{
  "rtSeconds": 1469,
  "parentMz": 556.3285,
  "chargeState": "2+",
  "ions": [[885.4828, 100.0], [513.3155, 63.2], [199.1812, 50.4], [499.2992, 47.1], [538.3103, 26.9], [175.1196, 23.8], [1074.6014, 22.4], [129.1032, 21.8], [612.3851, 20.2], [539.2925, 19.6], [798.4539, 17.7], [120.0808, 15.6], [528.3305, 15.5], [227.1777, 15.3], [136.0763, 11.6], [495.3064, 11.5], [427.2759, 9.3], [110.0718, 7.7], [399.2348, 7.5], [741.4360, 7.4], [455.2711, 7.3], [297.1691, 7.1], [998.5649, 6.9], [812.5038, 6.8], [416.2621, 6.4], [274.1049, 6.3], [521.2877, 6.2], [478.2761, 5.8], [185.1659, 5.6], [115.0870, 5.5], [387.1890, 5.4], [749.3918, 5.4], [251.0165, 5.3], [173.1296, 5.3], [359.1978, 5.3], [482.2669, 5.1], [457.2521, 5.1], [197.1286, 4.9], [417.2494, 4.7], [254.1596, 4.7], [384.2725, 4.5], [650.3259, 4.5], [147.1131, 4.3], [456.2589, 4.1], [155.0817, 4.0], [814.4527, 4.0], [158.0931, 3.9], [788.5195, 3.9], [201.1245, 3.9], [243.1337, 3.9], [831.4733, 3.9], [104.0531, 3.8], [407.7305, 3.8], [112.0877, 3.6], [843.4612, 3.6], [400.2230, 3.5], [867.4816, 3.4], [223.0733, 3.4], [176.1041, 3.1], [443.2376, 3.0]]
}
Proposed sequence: LLSGELPVAGR
Estimated probability: 0.99
Other candidates: n/a
Mods: none; Calculated monoisotopic mass: 1110.6397 Da; Precursor error: +2.5 ppm; Explained intensity: 48%; Bond coverage: 7 of 10; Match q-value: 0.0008; Neutral mass: 1110.642 Da; Order not fixed by the main ion series: P7-G10
Ions assigned:
ion	m/z
Imm-R-NH3	112.0877
y1-NH3	158.0931
internal-LS-CO	173.1296
y1	175.1196
internal-PV	197.1286
a2	199.1812
internal-LS	201.1245
b2	227.1777
internal-EL	243.1337
internal-SGE	274.1049
internal-LSGE	387.1890
y9^2	443.2376
b5-H2O	482.2669
y5	499.2992
y6	612.3851
y7	741.4360
y8	798.4539
y9-H2O	867.4816
y9	885.4828
y10	998.5649

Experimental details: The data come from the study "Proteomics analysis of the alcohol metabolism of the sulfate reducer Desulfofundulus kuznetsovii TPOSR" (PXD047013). Organism(s): Desulfofundulus sp. TPOSR. Sample details: strain: TPOSR (DSM 110707); genome: GCF_011393055.1; material: cells; treatment: lactate (20 mM) as electron donor; time: mid-exponential phase. Protein digestion was performed with trypsin. The peptide ions were fragmented by HCD; the mass spectrometer was Orbitrap Exploris 480.